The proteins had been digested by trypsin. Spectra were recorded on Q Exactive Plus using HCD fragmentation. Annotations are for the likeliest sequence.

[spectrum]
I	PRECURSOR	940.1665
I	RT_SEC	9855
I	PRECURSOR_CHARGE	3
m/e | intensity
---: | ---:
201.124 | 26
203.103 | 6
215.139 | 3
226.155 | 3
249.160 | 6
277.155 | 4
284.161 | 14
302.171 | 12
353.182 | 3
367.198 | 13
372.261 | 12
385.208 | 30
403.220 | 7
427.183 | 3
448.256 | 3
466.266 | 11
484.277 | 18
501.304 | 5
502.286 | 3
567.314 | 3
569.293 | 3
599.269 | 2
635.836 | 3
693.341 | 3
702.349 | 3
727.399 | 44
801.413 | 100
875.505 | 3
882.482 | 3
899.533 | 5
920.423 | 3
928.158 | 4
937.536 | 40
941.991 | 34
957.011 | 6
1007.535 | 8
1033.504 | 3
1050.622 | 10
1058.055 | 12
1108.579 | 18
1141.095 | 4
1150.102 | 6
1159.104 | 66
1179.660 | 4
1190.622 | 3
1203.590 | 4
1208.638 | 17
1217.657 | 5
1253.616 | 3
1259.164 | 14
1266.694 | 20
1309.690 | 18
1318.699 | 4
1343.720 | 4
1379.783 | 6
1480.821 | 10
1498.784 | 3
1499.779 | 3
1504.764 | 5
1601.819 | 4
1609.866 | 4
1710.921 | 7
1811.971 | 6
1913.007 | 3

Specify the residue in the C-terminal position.
Lysine (K)

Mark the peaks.
201.124 is b(2), 203.103 is internal TT, 215.139 is internal IT, 226.155 is internal PK, 284.161 is b(3)-H2O, 302.171 is b(3), 372.261 is y(3), 385.208 is b(4)-H2O, 403.220 is b(4), 484.277 is b(5)-H2O, 501.304 is y(4), 502.286 is b(5), 727.399 is y(6), 937.536 is y(8), 957.011 is y(17)(2+), 1007.535 is b(10), 1050.622 is y(9), 1058.055 is y(19)(2+), 1108.579 is b(11), 1150.102 is y(21)-H2O(2+), 1159.104 is y(21)(2+), 1179.660 is y(10), 1208.638 is y(22)(2+), 1259.164 is y(23)(2+), 1266.694 is y(11), 1309.690 is y(24)(2+), 1379.783 is y(12), 1480.821 is y(13), 1609.866 is y(14), 1710.921 is y(15), 1811.971 is y(16), 1913.007 is y(17)

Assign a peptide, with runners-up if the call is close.
SITTVTTTTTTTETISELPIPEEPKK - confident, 99%

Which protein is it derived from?
Muscle-specific protein 300 kDa, isoform G (Msp300, M9MRJ4), residues 4707 to 4732.

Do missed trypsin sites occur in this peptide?
1: after K25.